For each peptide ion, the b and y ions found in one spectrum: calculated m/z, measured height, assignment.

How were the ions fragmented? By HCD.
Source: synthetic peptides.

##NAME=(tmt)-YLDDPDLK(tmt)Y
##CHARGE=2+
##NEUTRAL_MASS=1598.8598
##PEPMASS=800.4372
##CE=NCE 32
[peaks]
393.234 Th / 1999 "b1",
506.318 Th / 1000 "b2",
539.339 Th / 1200 "y2",
621.345 Th / 3999 "b3",
652.423 Th / 3899 "y3",
709.900 Th / 1600 "b8^2",
736.371 Th / 9999 "b4",
767.450 Th / 300 "y4",
864.503 Th / 9799 "y5",
948.451 Th / 3100 "b6",
979.530 Th / 1999 "y6",
1061.535 Th / 600 "b7",
1094.557 Th / 900 "y7",
1207.641 Th / 1000 "y8"

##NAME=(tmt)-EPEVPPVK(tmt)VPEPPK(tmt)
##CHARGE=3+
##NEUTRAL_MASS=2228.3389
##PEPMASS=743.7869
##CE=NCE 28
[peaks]
285.694 Th / 303 "y3^2",
359.213 Th / 4848 "b1",
376.276 Th / 909 "y1",
473.328 Th / 606 "y2",
570.381 Th / 4545 "y3",
585.308 Th / 909 "b3",
626.905 Th / 606 "y7^2",
667.908 Th / 3332 "b8^2",
684.377 Th / 2121 "b4",
717.442 Th / 9999 "b9^2",
724.966 Th / 303 "y9^2",
773.492 Th / 4545 "y10^2",
796.477 Th / 4243 "y5",
823.026 Th / 606 "y11^2",
830.490 Th / 3029 "b11^2",
895.545 Th / 606 "y6",
936.074 Th / 2727 "y13^2"

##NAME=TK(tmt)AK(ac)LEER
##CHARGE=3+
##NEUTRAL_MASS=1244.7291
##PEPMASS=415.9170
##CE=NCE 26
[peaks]
175.119 Th / 1400 "y1",
273.648 Th / 400 "y4^2",
304.162 Th / 1600 "y2",
350.731 Th / 1100 "b4^2",
358.701 Th / 1200 "y5^2",
394.219 Th / 1800 "y6^2",
407.273 Th / 300 "b5^2",
433.204 Th / 4599 "y3",
459.313 Th / 5698 "b2",
530.350 Th / 1500 "b3",
546.288 Th / 9999 "y4",
572.848 Th / 800 "y7^2",
700.456 Th / 700 "b4",
716.394 Th / 1400 "y5",
787.431 Th / 1600 "y6"

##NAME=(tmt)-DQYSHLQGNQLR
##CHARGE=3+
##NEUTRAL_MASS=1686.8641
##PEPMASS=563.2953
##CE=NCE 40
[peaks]
175.119 Th / 6664 "y1",
288.203 Th / 1000 "y2",
345.197 Th / 5000 "b1",
416.262 Th / 666 "y3",
430.709 Th / 4333 "b5^2",
473.256 Th / 9330 "b2",
483.267 Th / 666 "y8^2",
487.251 Th / 666 "b6^2",
530.305 Th / 666 "y4",
551.280 Th / 666 "b7^2",
587.326 Th / 5668 "y5",
608.315 Th / 2666 "y10^2",
636.319 Th / 6000 "b3",
636.812 Th / 333 "b9^2",
715.385 Th / 7001 "y6",
723.351 Th / 9999 "b4",
828.469 Th / 4333 "y7",
860.410 Th / 1000 "b5",
965.528 Th / 666 "y8"

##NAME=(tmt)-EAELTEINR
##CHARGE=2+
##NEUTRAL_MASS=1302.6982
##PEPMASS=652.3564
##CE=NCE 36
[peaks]
175.119 Th / 6098 "y1",
289.162 Th / 800 "y2",
359.213 Th / 4599 "b1",
402.246 Th / 5000 "y3",
430.250 Th / 1899 "b2",
531.289 Th / 1600 "y4",
559.292 Th / 6000 "b3",
632.336 Th / 1200 "y5",
672.377 Th / 4399 "b4",
745.420 Th / 3501 "y6",
773.424 Th / 3798 "b5",
874.463 Th / 3000 "y7",
902.467 Th / 9999 "b6",
945.500 Th / 5400 "y8",
1015.551 Th / 2199 "b7",
1129.594 Th / 2500 "b8"

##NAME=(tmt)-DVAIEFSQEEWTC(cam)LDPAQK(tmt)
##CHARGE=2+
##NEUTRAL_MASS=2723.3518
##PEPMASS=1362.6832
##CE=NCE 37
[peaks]
345.197 Th / 2500 "b1",
376.276 Th / 1899 "y1",
444.266 Th / 2099 "b2",
504.334 Th / 1300 "y2",
515.303 Th / 4799 "b3",
575.371 Th / 600 "y3",
628.387 Th / 2400 "b4",
672.424 Th / 9999 "y4",
757.429 Th / 2700 "b5",
787.451 Th / 900 "y5",
904.498 Th / 1200 "b6",
991.530 Th / 400 "b7",
1060.566 Th / 500 "y7",
1119.588 Th / 200 "b8",
1161.614 Th / 300 "y8",
1248.631 Th / 300 "b9",
1377.674 Th / 500 "b10"

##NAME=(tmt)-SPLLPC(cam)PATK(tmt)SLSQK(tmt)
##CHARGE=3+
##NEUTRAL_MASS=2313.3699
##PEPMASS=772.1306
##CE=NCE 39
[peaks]
317.202 Th / 8398 "b1",
376.276 Th / 4599 "y1",
396.245 Th / 200 "y5^2",
414.255 Th / 800 "b2",
504.334 Th / 1400 "y2",
527.339 Th / 9999 "b3",
574.874 Th / 400 "y6^2",
591.366 Th / 2600 "y3",
625.398 Th / 700 "y7^2",
640.423 Th / 6498 "b4",
660.916 Th / 200 "y8^2",
704.450 Th / 1400 "y4",
709.443 Th / 2900 "y9^2",
737.476 Th / 200 "b5",
762.455 Th / 400 "b10^2",
789.458 Th / 900 "y10^2",
791.482 Th / 2800 "y5",
805.971 Th / 200 "b11^2",
837.984 Th / 3401 "y11^2",
894.526 Th / 500 "y12^2",
897.507 Th / 900 "b6",
999.595 Th / 400 "y14^2",
1065.596 Th / 300 "b8",
1148.740 Th / 700 "y6",
1249.788 Th / 800 "y7",
1320.825 Th / 400 "y8",
1417.878 Th / 1200 "y9",
1577.909 Th / 200 "y10",
1674.961 Th / 1100 "y11"

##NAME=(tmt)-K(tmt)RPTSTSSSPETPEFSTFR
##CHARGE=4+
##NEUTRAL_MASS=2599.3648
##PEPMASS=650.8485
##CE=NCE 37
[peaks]
175.119 Th / 1300 "y1",
322.187 Th / 400 "y2",
372.268 Th / 200 "b2^2",
406.252 Th / 100 "b7^3",
423.235 Th / 600 "y3",
435.263 Th / 600 "b8^3",
442.219 Th / 3300 "y7^2",
464.273 Th / 1400 "b9^3",
492.743 Th / 300 "y8^2",
496.624 Th / 300 "b10^3",
510.267 Th / 2300 "y4",
539.638 Th / 600 "b11^3",
565.358 Th / 200 "b6^2",
573.321 Th / 100 "b12^3",
608.874 Th / 900 "b7^2",
652.390 Th / 3200 "b8^2",
657.336 Th / 6201 "y5",
695.906 Th / 9999 "b9^2",
743.529 Th / 100 "b2",
744.433 Th / 400 "b10^2",
786.378 Th / 3701 "y6",
808.954 Th / 9198 "b11^2",
859.478 Th / 1500 "b12^2",
883.431 Th / 9599 "y7",
972.526 Th / 200 "b14^2",
984.479 Th / 1400 "y8",
1113.521 Th / 500 "y9",
1210.574 Th / 300 "y10",
1390.805 Th / 100 "b9"

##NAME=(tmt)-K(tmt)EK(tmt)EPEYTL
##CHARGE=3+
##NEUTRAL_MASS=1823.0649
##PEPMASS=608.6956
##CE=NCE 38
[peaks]
132.102 Th / 2309 "y1",
233.150 Th / 5641 "y2",
294.218 Th / 769 "b1^2",
358.739 Th / 2309 "b2^2",
396.213 Th / 513 "y3",
537.368 Th / 1539 "b3^2",
587.428 Th / 513 "b1",
601.889 Th / 7181 "b4^2",
622.308 Th / 769 "y5",
650.416 Th / 513 "b5^2",
714.937 Th / 9999 "b6^2",
716.471 Th / 513 "b2",
796.469 Th / 4104 "b7^2",
846.992 Th / 1026 "b8^2",
1108.609 Th / 257 "y7"

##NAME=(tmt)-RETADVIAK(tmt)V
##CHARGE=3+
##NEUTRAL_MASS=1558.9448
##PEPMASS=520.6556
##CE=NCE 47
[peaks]
193.639 Th / 400 "b1^2",
258.161 Th / 400 "b2^2",
308.684 Th / 400 "b3^2",
344.203 Th / 300 "b4^2",
401.716 Th / 9999 "b5^2",
451.251 Th / 600 "b6^2",
475.344 Th / 1600 "y2",
507.793 Th / 300 "b7^2",
546.381 Th / 2900 "y3",
616.362 Th / 200 "b3",
659.465 Th / 700 "y4",
687.399 Th / 300 "b4",
758.534 Th / 200 "y5",
802.426 Th / 3200 "b5",
901.494 Th / 600 "b6",
1014.578 Th / 100 "b7",
1085.615 Th / 100 "b8"

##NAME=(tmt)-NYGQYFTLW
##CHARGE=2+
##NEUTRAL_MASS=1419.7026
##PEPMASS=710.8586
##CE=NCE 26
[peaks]
205.097 Th / 4899 "y1",
318.181 Th / 3601 "y2",
507.276 Th / 600 "b2",
564.298 Th / 800 "b3",
692.357 Th / 9999 "b4",
855.420 Th / 9198 "b5",
1002.488 Th / 5000 "b6",
1103.536 Th / 8700 "b7",
1216.620 Th / 4299 "b8"

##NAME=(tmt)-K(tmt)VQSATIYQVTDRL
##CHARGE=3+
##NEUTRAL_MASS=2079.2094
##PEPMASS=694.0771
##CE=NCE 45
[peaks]
132.102 Th / 600 "y1",
288.203 Th / 7699 "y2",
294.218 Th / 2900 "b1^2",
343.752 Th / 2600 "b2^2",
403.230 Th / 700 "y3",
407.781 Th / 5800 "b3^2",
451.297 Th / 6699 "b4^2",
486.816 Th / 6098 "b5^2",
504.278 Th / 1000 "y4",
537.340 Th / 9999 "b6^2",
587.428 Th / 2099 "b1",
593.882 Th / 3999 "b7^2",
603.346 Th / 900 "y5",
675.413 Th / 1300 "b8^2",
686.497 Th / 600 "b2",
731.405 Th / 1000 "y6",
739.443 Th / 800 "b9^2",
814.555 Th / 1100 "b3",
894.468 Th / 2300 "y7",
901.587 Th / 800 "b4",
972.624 Th / 1100 "b5",
1007.552 Th / 500 "y8",
1073.672 Th / 800 "b6",
1108.600 Th / 700 "y9"